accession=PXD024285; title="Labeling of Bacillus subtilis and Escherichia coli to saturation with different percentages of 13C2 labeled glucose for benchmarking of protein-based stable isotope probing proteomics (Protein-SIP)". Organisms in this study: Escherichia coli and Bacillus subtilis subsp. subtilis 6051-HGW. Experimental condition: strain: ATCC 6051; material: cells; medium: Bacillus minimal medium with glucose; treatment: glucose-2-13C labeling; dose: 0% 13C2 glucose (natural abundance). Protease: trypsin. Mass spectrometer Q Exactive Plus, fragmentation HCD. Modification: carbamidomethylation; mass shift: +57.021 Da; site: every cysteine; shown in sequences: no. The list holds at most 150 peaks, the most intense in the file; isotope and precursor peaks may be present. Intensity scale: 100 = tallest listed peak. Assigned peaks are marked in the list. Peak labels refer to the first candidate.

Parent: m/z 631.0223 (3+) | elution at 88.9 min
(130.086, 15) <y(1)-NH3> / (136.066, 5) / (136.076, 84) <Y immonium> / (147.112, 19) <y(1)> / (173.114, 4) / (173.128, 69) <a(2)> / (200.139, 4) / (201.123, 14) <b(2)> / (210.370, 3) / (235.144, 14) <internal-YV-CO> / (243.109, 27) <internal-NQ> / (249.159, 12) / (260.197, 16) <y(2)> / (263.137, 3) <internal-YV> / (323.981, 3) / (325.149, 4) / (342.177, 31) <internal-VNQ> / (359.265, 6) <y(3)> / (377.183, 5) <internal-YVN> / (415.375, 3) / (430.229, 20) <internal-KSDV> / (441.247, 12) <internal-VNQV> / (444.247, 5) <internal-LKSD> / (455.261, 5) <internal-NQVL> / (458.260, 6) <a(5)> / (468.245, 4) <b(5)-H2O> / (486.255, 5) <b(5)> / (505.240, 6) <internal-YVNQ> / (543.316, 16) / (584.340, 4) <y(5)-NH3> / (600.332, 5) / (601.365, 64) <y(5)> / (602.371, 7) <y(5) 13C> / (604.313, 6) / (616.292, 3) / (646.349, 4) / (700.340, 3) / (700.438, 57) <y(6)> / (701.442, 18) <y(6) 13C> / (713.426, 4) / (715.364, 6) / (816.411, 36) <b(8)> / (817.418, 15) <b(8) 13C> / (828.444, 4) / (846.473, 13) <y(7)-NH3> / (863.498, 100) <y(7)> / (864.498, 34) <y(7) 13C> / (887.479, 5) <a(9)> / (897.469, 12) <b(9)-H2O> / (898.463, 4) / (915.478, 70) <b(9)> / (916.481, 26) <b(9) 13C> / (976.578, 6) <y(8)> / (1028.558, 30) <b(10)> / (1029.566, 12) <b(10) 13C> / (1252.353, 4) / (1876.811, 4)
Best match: SLN[Deamidated]GLKSDVIYVNQVLK
How sure: 95%
Molecular formula: C85H143N21O27; Bonds covered: 10 of 16; Taxon: Bacillus subtilis; Measured neutral mass: 1890.045 Da; Order not shown by the fragments: S1-L2, N3-L5, K6-D8, N13-Q14